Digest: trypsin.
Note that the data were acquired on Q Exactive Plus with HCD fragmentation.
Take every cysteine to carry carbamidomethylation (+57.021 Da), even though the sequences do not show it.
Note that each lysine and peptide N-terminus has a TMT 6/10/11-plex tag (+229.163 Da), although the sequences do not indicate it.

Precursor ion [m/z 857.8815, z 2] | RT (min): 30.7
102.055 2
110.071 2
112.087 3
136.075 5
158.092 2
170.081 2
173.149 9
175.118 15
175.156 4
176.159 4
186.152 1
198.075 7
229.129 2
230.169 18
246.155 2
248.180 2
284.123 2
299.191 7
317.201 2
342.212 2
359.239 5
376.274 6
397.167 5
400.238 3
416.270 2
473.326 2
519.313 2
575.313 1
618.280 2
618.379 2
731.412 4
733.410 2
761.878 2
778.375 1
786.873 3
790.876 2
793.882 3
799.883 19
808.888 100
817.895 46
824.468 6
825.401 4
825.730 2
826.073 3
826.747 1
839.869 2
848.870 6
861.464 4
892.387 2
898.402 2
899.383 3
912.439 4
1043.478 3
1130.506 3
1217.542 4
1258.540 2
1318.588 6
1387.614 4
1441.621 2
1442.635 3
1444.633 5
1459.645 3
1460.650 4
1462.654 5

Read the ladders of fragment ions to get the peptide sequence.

Precursor m/z = 857.8815, charge = 2+, neutral mass = 1713.748 Da.

y series, C-terminal end first, starting from the mass of water plus a proton (19.018):
y1 175.118: +156.100 = R
y2 246.155: +71.037 = A
y3 359.239: +113.084 = L/I
y5 575.313: +216.074 = a gap that fits D + T, or E + S (order open)
y7 825.401: +250.088 = a gap that fits S + Y (order open)
y8 912.439: +87.038 = S
y9 1043.478: +131.039 = M
y10 1130.506: +87.028 = S
y11 1217.542: +87.036 = S
y12 1318.588: +101.046 = T
From the last y ion to the whole peptide (MH+): 396.17 = S(+79.97) with the terminal +229.16

That gives S(ph)TSSMS{250.088}{216.074}LAR; these steps do not settle the rest. Mass does not tell L from I, so L stands for either.

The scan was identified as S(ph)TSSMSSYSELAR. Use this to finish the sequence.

The gap of 250.088 is SY, calculated 250.095.
The gap of 216.074 is SE, calculated 216.075.
Whole peptide: calculated 1713.748 Da, measured 1713.748.

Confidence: 99%
Peak assignments:
ion	m/z
Imm-E	102.055
Imm-R-17	112.087
Imm-Y	136.075
y1-17	158.092
y1	175.118
y2-17	229.129
intact tag	230.169
y2	246.155
y3-17	342.212
y3	359.239
b1	397.167
b2-98	400.238
y5	575.313
p-98(2+)	808.888
y7	825.401
p-18(2+)	848.870
y8	912.439
y9	1043.478
y10	1130.506
y11	1217.542
b10-98	1258.540
y12	1318.588